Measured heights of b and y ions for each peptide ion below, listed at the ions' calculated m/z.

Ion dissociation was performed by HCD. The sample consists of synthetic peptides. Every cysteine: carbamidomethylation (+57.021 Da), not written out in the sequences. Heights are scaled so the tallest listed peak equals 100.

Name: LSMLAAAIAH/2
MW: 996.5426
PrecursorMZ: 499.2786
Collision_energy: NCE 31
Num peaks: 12
156.077 92 y1
201.123 38 b2
227.114 47 y2
332.164 29 b3
340.198 15 y3
411.235 21 y4
445.248 4 b4
482.272 56 y5
553.309 100 y6
666.393 61 y7
797.434 41 y8
884.466 35 y9

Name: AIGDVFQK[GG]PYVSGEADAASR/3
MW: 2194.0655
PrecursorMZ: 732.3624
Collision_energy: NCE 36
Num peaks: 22
175.119 12 y1
185.128 22 b2
242.150 4 b3
262.151 4 y2
333.188 5 y3
357.177 11 b4
404.225 51 y4
456.245 3 b5
519.252 16 y5
590.289 26 y6
603.314 4 b6
611.789 4 y12²⁺
719.332 8 y7
732.857 8 y13²⁺
776.353 33 y8
863.385 88 y9
870.421 3 y15²⁺
962.454 27 y10
973.510 3 b8
1125.517 15 y11
1222.570 100 y12
1464.708 8 y13

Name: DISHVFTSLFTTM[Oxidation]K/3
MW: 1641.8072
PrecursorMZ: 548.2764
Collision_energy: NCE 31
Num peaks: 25
147.113 4 y1
229.118 7 b2
248.625 3 y4²⁺
294.148 20 y2
322.160 17 y5²⁺
350.177 2 b6²⁺
378.702 3 y6²⁺
395.196 32 y3
400.701 2 b7²⁺
422.218 1 y7²⁺
444.217 2 b8²⁺
453.209 22 b4
496.244 73 y4
552.278 54 b5
643.312 100 y5
699.346 31 b6
707.855 3 y12²⁺
756.396 14 y6
800.394 14 b7
843.428 12 y7
887.426 22 b8
944.476 2 y8
1000.510 6 b9
1091.544 2 y9
1190.613 1 y10

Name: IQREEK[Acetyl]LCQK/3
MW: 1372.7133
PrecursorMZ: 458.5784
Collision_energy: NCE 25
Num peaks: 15
147.113 3 y1
242.150 4 b2
274.647 1 y4²⁺
328.672 3 b5²⁺
359.699 3 y5²⁺
413.725 9 b6²⁺
435.202 12 y3
470.267 2 b7²⁺
548.286 13 y4
566.793 42 y8²⁺
630.822 100 y9²⁺
656.336 4 b5
718.392 4 y5
826.442 6 b6
939.526 2 b7

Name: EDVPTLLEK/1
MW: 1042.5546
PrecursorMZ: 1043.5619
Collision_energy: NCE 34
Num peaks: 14
147.113 9 y1
245.077 23 b2
276.155 16 y2
344.145 23 b3
389.239 35 y3
502.324 29 y4
542.246 11 b5
603.371 6 y5
655.330 19 b6
700.424 100 y6
768.414 12 b7
799.492 30 y7
897.456 4 b8
914.519 3 y8

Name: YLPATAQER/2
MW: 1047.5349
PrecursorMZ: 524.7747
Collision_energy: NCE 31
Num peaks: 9
175.119 3 y1
277.155 9 b2
386.701 100 y7²⁺
432.220 2 y3
443.243 2 y8²⁺
503.257 5 y4
604.305 22 y5
675.342 15 y6
772.395 58 y7

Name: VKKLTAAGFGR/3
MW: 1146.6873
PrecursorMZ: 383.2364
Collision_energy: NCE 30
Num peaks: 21
175.119 7 y1
190.108 5 y3²⁺
218.619 1 y4²⁺
228.171 3 b2
232.140 22 y2
254.137 2 y5²⁺
321.221 2 b6²⁺
356.266 1 b3
356.739 1 b7²⁺
379.209 21 y3
436.230 100 y4
460.769 9 y9²⁺
469.350 2 b4
487.295 2 b10²⁺
507.267 54 y5
524.817 17 y10²⁺
578.305 21 y6
641.434 3 b6
679.352 17 y7
792.436 17 y8
920.531 4 y9

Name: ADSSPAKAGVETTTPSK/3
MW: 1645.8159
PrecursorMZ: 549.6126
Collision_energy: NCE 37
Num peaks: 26
147.113 13 y1
187.071 42 b2
234.145 17 y2
274.103 7 b3
331.198 100 y3
361.135 1 b4
432.245 19 y4
533.293 10 y5
559.806 17 y11²⁺
595.325 7 y12²⁺
634.341 21 y6
643.851 27 y13²⁺
657.320 1 b7
687.367 5 y14²⁺
728.357 2 b8
730.883 4 y15²⁺
763.383 18 y7
785.379 7 b9
788.397 7 y16²⁺
862.452 4 y8
884.447 1 b10
919.473 26 y9
990.510 37 y10
1118.605 9 y11
1189.642 5 y12
1286.695 2 y13

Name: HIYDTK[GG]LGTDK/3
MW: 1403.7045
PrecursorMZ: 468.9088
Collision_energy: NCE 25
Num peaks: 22
147.113 9 y1
251.150 26 b2
262.140 9 y2
267.150 5 y5²⁺
363.187 10 y3
388.219 9 y6²⁺
414.214 6 b3
420.209 93 y4
436.717 14 b6²⁺
438.743 25 y7²⁺
493.259 11 b7²⁺
521.769 2 b8²⁺
529.241 41 b4
533.293 100 y5
572.293 1 b9²⁺
577.788 5 y9²⁺
629.807 3 b10²⁺
630.288 16 b5
634.330 2 y10²⁺
775.431 4 y6
872.426 5 b6
876.479 1 y7

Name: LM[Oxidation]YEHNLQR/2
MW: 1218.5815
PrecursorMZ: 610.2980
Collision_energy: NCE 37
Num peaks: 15
175.119 35 y1
261.127 27 b2
303.178 17 y2
334.185 39 y5²⁺
398.707 8 y6²⁺
416.262 21 y3
424.190 6 b3
480.238 25 y7²⁺
530.305 62 y4
553.756 15 y8²⁺
667.363 100 y5
690.292 1 b5
796.406 58 y6
804.334 3 b6
959.469 93 y7

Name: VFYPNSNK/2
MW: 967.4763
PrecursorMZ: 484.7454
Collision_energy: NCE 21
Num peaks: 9
247.144 73 b2
280.145 1 y5²⁺
361.677 24 y6²⁺
410.207 14 b3
435.211 4 y7²⁺
462.231 2 y4
559.283 70 y5
722.347 100 y6
869.415 15 y7

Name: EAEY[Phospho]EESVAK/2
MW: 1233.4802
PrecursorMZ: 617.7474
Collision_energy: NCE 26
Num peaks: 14
147.113 19 y1
201.087 13 b2
218.150 52 y2
317.218 15 y3
330.130 4 b3
404.250 39 y4
517.708 100 y8²⁺
533.293 30 y5
553.226 25 y9²⁺
573.159 2 b4
662.336 46 y6
905.365 65 y7
1034.408 23 y8
1105.445 3 y9

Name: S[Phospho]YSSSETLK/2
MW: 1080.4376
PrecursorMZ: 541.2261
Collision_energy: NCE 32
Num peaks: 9
147.113 99 y1
260.197 24 y2
331.069 13 b2
361.245 32 y3
490.287 14 y4
577.319 57 y5
664.351 59 y6
751.383 100 y7
914.447 8 y8

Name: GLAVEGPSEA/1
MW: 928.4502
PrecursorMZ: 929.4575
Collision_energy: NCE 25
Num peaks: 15
171.113 2 b2
219.098 2 y2
242.150 13 b3
306.130 2 y3
341.218 9 b4
403.182 65 y4
460.204 100 y5
470.261 11 b5
527.282 14 b6
589.246 60 y6
624.335 4 b7
688.315 25 y7
711.367 9 b8
759.352 11 y8
840.410 32 b9